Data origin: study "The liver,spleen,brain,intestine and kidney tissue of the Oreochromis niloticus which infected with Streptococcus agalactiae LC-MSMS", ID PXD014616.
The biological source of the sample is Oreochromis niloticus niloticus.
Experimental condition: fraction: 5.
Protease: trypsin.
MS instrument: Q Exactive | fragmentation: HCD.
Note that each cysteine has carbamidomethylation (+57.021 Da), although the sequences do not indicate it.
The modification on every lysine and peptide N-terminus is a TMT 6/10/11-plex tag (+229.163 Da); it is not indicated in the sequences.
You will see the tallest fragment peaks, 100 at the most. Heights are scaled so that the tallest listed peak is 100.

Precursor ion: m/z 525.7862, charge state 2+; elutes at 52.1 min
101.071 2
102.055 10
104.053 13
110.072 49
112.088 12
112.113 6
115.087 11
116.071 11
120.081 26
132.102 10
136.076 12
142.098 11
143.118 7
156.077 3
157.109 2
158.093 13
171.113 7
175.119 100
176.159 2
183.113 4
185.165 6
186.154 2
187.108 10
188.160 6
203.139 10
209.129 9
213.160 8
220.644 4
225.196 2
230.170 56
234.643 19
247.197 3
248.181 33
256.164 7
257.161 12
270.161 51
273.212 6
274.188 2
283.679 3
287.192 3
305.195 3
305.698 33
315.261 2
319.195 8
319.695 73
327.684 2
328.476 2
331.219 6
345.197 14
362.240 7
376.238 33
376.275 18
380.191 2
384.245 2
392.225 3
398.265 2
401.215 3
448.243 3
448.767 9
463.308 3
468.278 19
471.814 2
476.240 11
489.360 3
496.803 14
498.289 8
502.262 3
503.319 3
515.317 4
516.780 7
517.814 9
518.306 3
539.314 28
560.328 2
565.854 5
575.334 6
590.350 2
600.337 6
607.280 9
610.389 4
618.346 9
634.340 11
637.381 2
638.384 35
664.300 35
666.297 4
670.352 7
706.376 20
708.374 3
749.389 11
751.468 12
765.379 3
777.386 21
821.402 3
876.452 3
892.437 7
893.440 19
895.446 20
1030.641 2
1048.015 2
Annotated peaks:
* 104.05 = Imm-M
* 112.09 = Imm-R-NH3
* 157.11 = y1-H2O
* 158.09 = y1-NH3
* 175.12 = y1
* 230.17 = cleaved tag
* 257.16 = y2-NH3
* 274.19 = y2
* 345.20 = b1
* 448.24 = a2
* 476.24 = b2
* 516.78 = parent-H2O++
* 575.33 = y5
* 607.28 = b3
* 664.30 = b4
* 706.38 = y6
* 749.39 = a5
* 777.39 = b5
* 876.45 = b6
Leading candidate: DMMGLVR - almost certain
Modified residues: only the fixed ones | Formula: C41[13C]4H80N11[15N]O12S2 | Precursor mass error: +1.3 ppm | Matched intensity: 30% | Species: Oreochromis niloticus